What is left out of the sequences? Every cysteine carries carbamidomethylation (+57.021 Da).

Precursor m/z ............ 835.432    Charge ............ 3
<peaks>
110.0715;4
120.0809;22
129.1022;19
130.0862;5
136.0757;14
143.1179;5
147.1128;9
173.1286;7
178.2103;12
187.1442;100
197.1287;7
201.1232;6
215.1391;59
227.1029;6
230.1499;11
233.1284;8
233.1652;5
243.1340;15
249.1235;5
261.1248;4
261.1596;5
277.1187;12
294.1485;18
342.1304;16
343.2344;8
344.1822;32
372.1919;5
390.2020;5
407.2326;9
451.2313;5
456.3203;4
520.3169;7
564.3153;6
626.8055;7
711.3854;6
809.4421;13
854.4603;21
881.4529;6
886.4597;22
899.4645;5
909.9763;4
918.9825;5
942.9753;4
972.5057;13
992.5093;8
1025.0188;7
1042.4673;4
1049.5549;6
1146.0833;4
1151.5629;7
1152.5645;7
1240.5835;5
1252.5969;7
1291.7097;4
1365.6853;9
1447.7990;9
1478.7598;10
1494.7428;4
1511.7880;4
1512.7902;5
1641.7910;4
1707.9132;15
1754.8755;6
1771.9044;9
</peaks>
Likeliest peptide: none found
Measured neutral mass: 2503.274 Da

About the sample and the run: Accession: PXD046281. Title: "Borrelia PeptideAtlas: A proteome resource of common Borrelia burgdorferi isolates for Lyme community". The sample material stems from Borreliella burgdorferi. The sample: run type: fraction series; strain: B31-5A4; extract: total proteome, high pH reversed-phase fractionation; fraction: fraction 7.